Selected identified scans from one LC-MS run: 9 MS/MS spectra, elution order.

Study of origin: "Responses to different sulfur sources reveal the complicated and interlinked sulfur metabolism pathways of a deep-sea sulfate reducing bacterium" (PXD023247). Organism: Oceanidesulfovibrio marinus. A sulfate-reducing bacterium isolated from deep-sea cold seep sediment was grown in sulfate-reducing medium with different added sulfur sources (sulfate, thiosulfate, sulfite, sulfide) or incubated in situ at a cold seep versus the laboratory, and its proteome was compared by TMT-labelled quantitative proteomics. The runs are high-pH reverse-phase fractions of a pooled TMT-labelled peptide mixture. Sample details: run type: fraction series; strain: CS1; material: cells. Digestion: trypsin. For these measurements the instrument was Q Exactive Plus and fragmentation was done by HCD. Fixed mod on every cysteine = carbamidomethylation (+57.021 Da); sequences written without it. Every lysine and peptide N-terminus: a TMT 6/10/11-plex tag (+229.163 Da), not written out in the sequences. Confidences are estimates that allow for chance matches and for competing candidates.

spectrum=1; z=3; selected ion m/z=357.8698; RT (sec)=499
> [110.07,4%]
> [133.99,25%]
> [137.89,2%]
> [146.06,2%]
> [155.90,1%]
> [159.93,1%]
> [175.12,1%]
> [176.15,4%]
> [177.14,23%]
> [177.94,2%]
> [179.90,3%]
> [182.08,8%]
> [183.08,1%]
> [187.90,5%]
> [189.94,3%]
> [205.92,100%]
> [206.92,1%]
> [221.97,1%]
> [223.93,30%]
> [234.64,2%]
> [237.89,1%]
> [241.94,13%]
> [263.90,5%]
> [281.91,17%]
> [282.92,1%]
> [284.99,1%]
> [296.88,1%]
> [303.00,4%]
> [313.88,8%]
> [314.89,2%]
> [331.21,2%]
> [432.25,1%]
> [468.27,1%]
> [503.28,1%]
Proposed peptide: AMATHGVR
Probability: 90%
Fragment ions: 175.12 = y1 +R | 331.21 = y3 +GV | 468.27 = y4 +H | 234.64 = y4++ | 432.25 = b2 +AM | 503.28 = b3 +A | 110.07 = H immonium

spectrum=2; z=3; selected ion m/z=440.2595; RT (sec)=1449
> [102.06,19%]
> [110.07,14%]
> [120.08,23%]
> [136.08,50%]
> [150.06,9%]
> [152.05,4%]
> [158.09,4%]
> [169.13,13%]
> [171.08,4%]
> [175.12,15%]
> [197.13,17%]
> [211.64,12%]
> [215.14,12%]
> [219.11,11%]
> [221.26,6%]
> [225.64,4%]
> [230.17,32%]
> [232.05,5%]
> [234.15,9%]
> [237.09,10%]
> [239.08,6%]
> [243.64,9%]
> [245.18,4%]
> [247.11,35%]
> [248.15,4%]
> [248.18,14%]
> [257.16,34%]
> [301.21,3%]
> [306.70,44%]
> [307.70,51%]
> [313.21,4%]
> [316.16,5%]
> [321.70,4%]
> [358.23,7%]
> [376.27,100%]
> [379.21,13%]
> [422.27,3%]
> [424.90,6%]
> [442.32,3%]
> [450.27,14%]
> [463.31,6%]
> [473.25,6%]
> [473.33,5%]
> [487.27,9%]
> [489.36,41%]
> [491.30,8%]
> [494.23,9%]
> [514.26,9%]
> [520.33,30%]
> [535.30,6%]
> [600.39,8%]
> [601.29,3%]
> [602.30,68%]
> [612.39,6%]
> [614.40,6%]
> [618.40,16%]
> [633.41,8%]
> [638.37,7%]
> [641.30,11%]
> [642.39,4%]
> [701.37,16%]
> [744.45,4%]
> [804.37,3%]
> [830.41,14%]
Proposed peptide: AGEDVEIK
Probability: 99%
Fragment ions: 376.27 = y1 +K | 489.36 = y2 +I | 245.18 = y2++ | 618.40 = y3 +E | 301.21 = b1 +A | 358.23 = b2 +G | 487.27 = b3 +E | 602.30 = b4 +D | 701.37 = b5 +V | 830.41 = b6 +E | 600.39 = y3-H2O | 102.06 = E immonium | 230.17 = intact tag

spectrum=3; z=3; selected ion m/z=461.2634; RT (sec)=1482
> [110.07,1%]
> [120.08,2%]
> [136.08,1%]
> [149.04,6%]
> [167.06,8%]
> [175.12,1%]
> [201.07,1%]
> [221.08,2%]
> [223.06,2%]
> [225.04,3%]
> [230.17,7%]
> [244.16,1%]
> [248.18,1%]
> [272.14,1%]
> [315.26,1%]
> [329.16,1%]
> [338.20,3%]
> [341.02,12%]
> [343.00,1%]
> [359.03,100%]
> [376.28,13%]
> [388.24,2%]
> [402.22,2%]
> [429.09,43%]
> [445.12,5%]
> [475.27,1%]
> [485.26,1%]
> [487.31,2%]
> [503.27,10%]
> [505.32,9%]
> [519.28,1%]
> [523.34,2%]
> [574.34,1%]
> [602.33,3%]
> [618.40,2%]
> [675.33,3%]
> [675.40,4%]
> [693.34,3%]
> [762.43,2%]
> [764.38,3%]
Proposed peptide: SAMSSAIEK
Probability: 90%
Fragment ions: 376.28 = y1 +K | 505.32 = y2 +E | 618.40 = y3 +I | 388.24 = b2 +SA | 519.28 = b3 +M | 693.34 = b5 +SS | 764.38 = b6 +A | 487.31 = y2-H2O | 244.16 = y2-H2O++ | 675.33 = b5-H2O | 230.17 = intact tag

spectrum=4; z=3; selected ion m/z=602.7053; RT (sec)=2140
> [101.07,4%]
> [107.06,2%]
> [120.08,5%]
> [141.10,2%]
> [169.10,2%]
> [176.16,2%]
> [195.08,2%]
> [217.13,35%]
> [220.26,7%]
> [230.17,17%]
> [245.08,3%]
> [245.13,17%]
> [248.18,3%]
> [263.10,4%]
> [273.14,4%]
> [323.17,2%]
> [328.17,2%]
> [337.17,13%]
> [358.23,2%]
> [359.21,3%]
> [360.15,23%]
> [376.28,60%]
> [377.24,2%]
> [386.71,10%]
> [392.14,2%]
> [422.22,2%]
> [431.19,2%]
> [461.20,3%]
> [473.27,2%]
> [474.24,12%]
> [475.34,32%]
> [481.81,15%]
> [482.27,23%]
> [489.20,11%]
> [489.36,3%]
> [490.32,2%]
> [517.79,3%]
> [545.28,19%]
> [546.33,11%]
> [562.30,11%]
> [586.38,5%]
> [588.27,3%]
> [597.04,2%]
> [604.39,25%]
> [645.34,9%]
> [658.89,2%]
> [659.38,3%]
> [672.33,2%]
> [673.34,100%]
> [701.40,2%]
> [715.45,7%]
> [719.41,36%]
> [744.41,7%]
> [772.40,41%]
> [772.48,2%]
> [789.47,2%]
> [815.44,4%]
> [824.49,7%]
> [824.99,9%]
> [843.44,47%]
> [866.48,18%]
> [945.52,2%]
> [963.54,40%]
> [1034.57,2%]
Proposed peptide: FIKDEPELK
Probability: 90%
Fragment ions: 376.28 = y1 +K | 489.36 = y2 +L | 715.45 = y4 +PE | 358.23 = y4++ | 658.89 = y7++ +KDE | 377.24 = b1 +F | 490.32 = b2 +I | 481.81 = b4++ +KD | 546.33 = b5++ +E | 659.38 = b7++ +PE | 120.08 = F immonium | 230.17 = intact tag
Apparently also in the isolation window: EDAQVAPFDEVK (3+, m/z 602.66): 474.24 = b2 | 475.34 = y2 | 545.28 = b3 | 604.39 = y3 | 673.34 = b4 | 719.41 = y4 | 772.40 = b5 | 843.44 = b6 | 866.48 = y5 | 963.54 = y6 | 1034.57 = y7

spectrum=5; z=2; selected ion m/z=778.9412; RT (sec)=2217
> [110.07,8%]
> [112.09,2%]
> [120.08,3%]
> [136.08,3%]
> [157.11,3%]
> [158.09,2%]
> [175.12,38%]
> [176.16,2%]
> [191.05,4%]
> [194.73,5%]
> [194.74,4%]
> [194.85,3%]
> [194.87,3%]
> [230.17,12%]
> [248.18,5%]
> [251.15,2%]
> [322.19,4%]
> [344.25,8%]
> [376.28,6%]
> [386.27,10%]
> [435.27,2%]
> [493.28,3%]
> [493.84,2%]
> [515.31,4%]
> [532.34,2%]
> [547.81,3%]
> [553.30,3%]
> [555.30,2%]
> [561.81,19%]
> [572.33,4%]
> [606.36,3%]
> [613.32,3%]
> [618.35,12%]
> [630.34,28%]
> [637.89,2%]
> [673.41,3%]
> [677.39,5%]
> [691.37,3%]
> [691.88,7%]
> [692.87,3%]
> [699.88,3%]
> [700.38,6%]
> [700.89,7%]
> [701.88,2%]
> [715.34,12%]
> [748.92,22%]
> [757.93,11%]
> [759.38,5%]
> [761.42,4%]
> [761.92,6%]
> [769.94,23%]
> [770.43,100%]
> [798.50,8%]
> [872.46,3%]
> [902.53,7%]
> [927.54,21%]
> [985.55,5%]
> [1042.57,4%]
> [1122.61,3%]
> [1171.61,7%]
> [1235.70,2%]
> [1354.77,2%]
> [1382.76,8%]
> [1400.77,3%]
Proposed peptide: REDELLHLFR
Probability: 99%
Fragment ions: 175.12 = y1 +R | 322.19 = y2 +F | 435.27 = y3 +L | 572.33 = y4 +H | 798.50 = y6 +LL | 927.54 = y7 +E | 1042.57 = y8 +D | 1171.61 = y9 +E | 386.27 = b1 +R | 515.31 = b2 +E | 630.34 = b3 +D | 759.38 = b4 +E | 872.46 = b5 +L | 985.55 = b6 +L | 493.28 = b6++ | 1122.61 = b7 +H | 561.81 = b7++ | 1235.70 = b8 +L | 618.35 = b8++ | 1382.76 = b9 +F | 691.88 = b9++ | 157.11 = y1-H2O | 158.09 = y1-NH3 | 555.30 = y4-NH3 | 613.32 = b3-NH3 | 553.30 = b7-NH3++ | 1354.77 = a9 | 769.94 = parent-H2O++ | 770.43 = parent-NH3++ | 251.15 = internal LH | 110.07 = H immonium | 112.09 = R-NH3 immonium | 120.08 = F immonium | 230.17 = intact tag

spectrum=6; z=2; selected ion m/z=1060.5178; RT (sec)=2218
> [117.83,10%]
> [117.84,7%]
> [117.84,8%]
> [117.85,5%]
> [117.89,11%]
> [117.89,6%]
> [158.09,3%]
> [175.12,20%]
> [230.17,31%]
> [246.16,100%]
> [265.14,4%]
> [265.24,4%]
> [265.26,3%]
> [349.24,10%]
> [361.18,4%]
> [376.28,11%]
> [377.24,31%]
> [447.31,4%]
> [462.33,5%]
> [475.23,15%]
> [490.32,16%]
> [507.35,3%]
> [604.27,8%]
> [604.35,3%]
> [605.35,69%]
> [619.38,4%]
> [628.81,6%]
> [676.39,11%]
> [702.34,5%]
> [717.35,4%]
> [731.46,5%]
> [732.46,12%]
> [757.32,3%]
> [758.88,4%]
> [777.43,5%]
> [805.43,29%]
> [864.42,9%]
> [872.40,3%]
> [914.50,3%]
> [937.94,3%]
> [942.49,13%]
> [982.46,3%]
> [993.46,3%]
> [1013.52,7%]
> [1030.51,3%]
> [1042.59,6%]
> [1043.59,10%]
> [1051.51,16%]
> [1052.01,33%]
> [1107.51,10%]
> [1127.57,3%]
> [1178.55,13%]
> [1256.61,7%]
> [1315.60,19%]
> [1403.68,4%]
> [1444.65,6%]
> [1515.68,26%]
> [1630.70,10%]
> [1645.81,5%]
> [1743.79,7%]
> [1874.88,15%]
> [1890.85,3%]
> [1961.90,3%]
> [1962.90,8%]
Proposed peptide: FIDAEHANEFIENDAR
Probability: 99%
Fragment ions: 175.12 = y1 +R | 246.16 = y2 +A | 361.18 = y3 +D | 475.23 = y4 +N | 604.27 = y5 +E | 717.35 = y6 +I | 864.42 = y7 +F | 993.46 = y8 +E | 1107.51 = y9 +N | 1178.55 = y10 +A | 1315.60 = y11 +H | 1444.65 = y12 +E | 1515.68 = y13 +A | 1630.70 = y14 +D | 1743.79 = y15 +I | 872.40 = y15++ | 377.24 = b1 +F | 490.32 = b2 +I | 605.35 = b3 +D | 676.39 = b4 +A | 805.43 = b5 +E | 942.49 = b6 +H | 1013.52 = b7 +A | 1127.57 = b8 +N | 1256.61 = b9 +E | 628.81 = b9++ | 1403.68 = b10 +F | 702.34 = b10++ | 758.88 = b11++ +I | 1645.81 = b12 +E | 1874.88 = b14 +ND | 937.94 = b14++ | 158.09 = y1-NH3 | 349.24 = a1 | 462.33 = a2 | 777.43 = a5 | 914.50 = a6 | 1051.51 = parent-H2O++ | 1052.01 = parent-NH3++ | 230.17 = intact tag

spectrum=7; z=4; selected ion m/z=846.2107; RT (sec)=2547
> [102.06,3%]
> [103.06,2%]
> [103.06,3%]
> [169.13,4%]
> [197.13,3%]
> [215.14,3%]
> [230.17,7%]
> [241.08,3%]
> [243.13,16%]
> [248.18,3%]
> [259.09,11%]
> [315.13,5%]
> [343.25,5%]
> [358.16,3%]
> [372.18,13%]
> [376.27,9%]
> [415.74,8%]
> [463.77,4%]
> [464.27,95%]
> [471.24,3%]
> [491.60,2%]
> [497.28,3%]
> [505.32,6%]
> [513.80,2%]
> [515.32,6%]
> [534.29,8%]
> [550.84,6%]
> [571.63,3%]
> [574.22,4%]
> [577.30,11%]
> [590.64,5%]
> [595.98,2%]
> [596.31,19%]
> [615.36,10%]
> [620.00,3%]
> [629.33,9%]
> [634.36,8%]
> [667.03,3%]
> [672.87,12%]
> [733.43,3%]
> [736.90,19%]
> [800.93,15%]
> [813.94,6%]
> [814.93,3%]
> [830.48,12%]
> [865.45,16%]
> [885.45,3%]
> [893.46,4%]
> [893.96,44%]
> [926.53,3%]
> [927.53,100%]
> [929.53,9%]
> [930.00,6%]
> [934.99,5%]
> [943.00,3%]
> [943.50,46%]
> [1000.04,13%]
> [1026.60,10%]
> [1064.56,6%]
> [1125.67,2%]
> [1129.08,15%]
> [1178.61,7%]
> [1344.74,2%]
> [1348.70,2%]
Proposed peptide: KEDVVAEDQQEGVIEEVVPPVEEK
Probability: 99%
Fragment ions: 376.27 = y1 +K | 505.32 = y2 +E | 634.36 = y3 +E | 733.43 = y4 +V | 830.48 = y5 +P | 415.74 = y5++ | 927.53 = y6 +P | 464.27 = y6++ | 1026.60 = y7 +V | 513.80 = y7++ | 1125.67 = y8 +V | 515.32 = b5++ | 550.84 = b6++ +A | 615.36 = b7++ +E | 1344.74 = b8 +D | 672.87 = b8++ | 736.90 = b9++ +Q | 800.93 = b10++ +Q | 865.45 = b11++ +E | 893.96 = b12++ +G | 943.50 = b13++ +V | 1000.04 = b14++ +I | 1064.56 = b15++ +E | 1129.08 = b16++ +E | 1178.61 = b17++ +V | 885.45 = b12-NH3++ | 934.99 = b13-NH3++ | 169.13 = internal VP-CO | 197.13 = internal VP | 215.14 = internal IE-CO | 241.08 = internal EE-H2O | 243.13 = internal IE | 259.09 = internal EE | 315.13 = internal QEG | 358.16 = internal EEV | 372.18 = internal IEE | 471.24 = internal VIEE | 102.06 = E immonium | 230.17 = intact tag

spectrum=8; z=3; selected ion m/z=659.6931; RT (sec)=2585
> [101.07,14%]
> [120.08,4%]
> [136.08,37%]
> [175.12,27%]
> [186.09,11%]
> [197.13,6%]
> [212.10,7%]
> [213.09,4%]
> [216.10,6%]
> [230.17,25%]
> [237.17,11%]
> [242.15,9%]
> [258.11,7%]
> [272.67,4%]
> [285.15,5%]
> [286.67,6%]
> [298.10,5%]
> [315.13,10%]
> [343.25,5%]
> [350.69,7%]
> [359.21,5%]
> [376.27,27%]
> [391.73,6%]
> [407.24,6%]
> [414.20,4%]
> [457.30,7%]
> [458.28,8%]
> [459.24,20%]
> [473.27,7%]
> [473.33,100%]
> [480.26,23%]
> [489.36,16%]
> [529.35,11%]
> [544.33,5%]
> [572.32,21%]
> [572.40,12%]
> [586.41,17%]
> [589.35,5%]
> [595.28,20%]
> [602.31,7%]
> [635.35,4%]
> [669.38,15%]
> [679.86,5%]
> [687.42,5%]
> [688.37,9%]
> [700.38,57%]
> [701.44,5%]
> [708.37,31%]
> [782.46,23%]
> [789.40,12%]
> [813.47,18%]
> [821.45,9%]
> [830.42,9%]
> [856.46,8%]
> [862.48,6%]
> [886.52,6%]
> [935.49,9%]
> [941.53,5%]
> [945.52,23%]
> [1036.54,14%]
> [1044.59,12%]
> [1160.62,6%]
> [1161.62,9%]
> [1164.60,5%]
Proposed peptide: DNLQIQTNIIDAAYR
Probability: 99%
Fragment ions: 175.12 = y1 +R | 480.26 = y4 +AAY | 595.28 = y5 +D | 708.37 = y6 +I | 821.45 = y7 +I | 935.49 = y8 +N | 1036.54 = y9 +T | 1164.60 = y10 +Q | 459.24 = b2 +DN | 572.32 = b3 +L | 700.38 = b4 +Q | 813.47 = b5 +I | 941.53 = b6 +Q | 544.33 = a3 | 258.11 = internal DAA | 101.07 = Q immonium | 136.08 = Y immonium | 230.17 = intact tag

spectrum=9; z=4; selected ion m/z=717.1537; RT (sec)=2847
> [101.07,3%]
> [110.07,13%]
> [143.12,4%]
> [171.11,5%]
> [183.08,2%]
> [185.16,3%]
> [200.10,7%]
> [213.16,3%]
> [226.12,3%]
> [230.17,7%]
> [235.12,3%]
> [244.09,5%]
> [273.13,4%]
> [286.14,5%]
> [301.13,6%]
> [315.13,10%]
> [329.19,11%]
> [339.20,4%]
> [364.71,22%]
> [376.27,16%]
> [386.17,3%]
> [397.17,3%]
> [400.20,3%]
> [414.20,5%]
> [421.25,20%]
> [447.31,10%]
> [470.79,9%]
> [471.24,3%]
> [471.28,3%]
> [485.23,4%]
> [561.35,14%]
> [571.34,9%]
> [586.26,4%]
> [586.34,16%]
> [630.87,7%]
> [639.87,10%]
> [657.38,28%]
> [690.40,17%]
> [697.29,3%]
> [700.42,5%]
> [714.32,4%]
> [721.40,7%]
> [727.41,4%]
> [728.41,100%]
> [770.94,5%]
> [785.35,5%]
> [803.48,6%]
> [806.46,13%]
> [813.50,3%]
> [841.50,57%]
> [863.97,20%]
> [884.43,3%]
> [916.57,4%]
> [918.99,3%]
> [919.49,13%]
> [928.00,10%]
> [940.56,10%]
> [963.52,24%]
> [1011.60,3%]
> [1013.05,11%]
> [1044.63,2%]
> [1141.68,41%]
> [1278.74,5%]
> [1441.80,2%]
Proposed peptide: AGIDAAIVAQDAVYHPQLIENAK
Probability: 99%
Fragment ions: 376.27 = y1 +K | 447.31 = y2 +A | 561.35 = y3 +N | 690.40 = y4 +E | 803.48 = y5 +I | 916.57 = y6 +L | 1044.63 = y7 +Q | 1141.68 = y8 +P | 571.34 = y8++ | 1278.74 = y9 +H | 639.87 = y9++ | 1441.80 = y10 +Y | 721.40 = y10++ | 770.94 = y11++ +V | 806.46 = y12++ +A | 863.97 = y13++ +D | 928.00 = y14++ +Q | 963.52 = y15++ +A | 1013.05 = y16++ +V | 586.34 = b4 | 657.38 = b5 +A | 728.41 = b6 +A | 841.50 = b7 +I | 940.56 = b8 +V | 1011.60 = b9 +A | 630.87 = y9-H2O++ | 918.99 = y14-H2O++ | 919.49 = y14-NH3++ | 700.42 = a6 | 813.50 = a7 | 143.12 = internal GI-CO | 171.11 = internal GI | 185.16 = internal IV-CO | 200.10 = internal AQ | 213.16 = internal IV | 226.12 = internal PQ | 235.12 = internal HP | 244.09 = internal QD | 273.13 = internal YH-CO | 286.14 = internal GID | 301.13 = internal YH | 315.13 = internal AQD | 339.20 = internal PQL | 386.17 = internal AQDA | 400.20 = internal VYH | 414.20 = internal VAQD | 471.24 = internal AVYH | 101.07 = Q immonium | 110.07 = H immonium | 230.17 = intact tag